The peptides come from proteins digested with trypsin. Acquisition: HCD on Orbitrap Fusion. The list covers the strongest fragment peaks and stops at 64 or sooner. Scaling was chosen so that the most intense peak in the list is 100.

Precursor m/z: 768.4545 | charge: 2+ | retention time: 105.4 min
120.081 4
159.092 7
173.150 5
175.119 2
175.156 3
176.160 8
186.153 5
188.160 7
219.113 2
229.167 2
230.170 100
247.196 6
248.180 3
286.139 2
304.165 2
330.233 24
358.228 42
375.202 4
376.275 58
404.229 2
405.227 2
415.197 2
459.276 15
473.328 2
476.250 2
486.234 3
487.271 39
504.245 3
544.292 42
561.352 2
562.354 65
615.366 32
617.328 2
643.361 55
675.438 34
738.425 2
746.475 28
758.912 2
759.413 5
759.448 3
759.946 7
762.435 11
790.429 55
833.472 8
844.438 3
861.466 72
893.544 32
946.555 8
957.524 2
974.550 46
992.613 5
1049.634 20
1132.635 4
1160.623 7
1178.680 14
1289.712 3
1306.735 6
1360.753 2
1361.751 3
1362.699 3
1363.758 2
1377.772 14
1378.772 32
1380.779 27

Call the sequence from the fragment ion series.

Neutral precursor mass: 1534.894 Da, from m/z 768.4545 at charge 2+.

y series | from C-terminus | start H2O + H+ (19.018):
y1 376.275: +357.257 = K(+229.16)
y2 562.354: +186.079 = W
y3 675.438: +113.084 = L/I
y4 746.475: +71.037 = A
y5 893.544: +147.069 = F
y6 992.613: +99.069 = V
y7 1049.634: +57.021 = G
y8 1178.680: +129.046 = E
Step from the last y ion to MH+: 357.22 = Q with the terminal +229.16

Series: b; read from: N-terminus; start: a proton (1.007):
b1 358.228: +357.221 = Q with the terminal +229.16
b2 487.271: +129.043 = E
b3 544.292: +57.021 = G
b4 643.361: +99.069 = V
b5 790.429: +147.068 = F
b6 861.466: +71.037 = A
b7 974.550: +113.084 = L/I
b8 1160.623: +186.073 = W
How far from the last b ion to MH+ minus water? 357.27 = K(+229.16)

Match = [+229.1629]-QEGVFALWK[+229.1629], mass (calc.) = 1534.891 Da. The steps do not tell L from I, so the letters chosen there are not shown by the ladders.

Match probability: 0.99
What each peak is: y1 +K[+229.1629] 376.275, y2 +W 562.354, y3 +L 675.438, y4 +A 746.475, y5 +F 893.544, y6 +V 992.613, y7 +G 1049.634, y8 +E 1178.680, b1 +[+229.1629]-Q 358.228, b2 +E 487.271, b3 +G 544.292, b4 +V 643.361, b5 +F 790.429, b6 +A 861.466, b7 +L 974.550, b8 +W 1160.623, b6-NH3 844.438, b7-NH3 957.524, a1 330.233, a2 459.276, a4 615.366, a5 762.435, a6 833.472, a7 946.555, a8 1132.635, prec-H2O++ 759.448, prec-NH3++ 759.946, int FA 219.113, int EGV 286.139, int GVF 304.165, int GVFA 375.202, immonium F 120.081, immonium W 159.092, intact tag 230.170